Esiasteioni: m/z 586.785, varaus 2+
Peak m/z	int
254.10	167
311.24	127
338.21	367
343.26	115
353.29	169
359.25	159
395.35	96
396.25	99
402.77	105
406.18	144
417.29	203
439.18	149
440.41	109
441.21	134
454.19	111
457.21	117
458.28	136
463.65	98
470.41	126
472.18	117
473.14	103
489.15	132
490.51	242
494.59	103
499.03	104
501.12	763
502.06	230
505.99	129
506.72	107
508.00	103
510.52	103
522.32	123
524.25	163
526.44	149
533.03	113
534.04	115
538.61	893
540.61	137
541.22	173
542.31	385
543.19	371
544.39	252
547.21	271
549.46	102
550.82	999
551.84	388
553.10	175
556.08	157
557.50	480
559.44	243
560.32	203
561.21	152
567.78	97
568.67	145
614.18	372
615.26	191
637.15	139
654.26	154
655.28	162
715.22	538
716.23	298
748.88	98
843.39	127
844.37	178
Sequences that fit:
#1 ASGNQTLYYR (firm)
Formula: C51H77N15O17 | Calculated mass: 1171.5622 Da | Matched intensity: 24% | Backbone bonds with an ion: 5 of 9 | Source protein: Inactive transglutaminase fused to 7 transmembrane helices (PP_2331, Q88KF9) | Protein's organism: Pseudomonas putida
Assignments: 501.12: y(3), 715.22: y(5), 614.18: y(4), 338.21: y(2), 716.23: y(5) 13C, 502.06: y(3) 13C, 615.26: y(4) 13C, 541.22: b(6)-H2O, 654.26: b(7)-H2O, 843.39: y(6)

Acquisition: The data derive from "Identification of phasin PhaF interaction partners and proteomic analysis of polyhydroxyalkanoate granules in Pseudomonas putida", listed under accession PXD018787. The material is from Pseudomonas putida KT2440. Conditions of this sample: strain: KT2440; material: PHA granules; medium: M63 nitrogen-limited minimal medium with 15 mM sodium octanoate; time: 24 hours; extract: glycerol gradient granule isolation. Digestion: trypsin. The instrument in this experiment was LTQ Orbitrap Velos; ions were fragmented by CID. Low-resolution MS/MS; allow 0.5 m/z on fragment masses.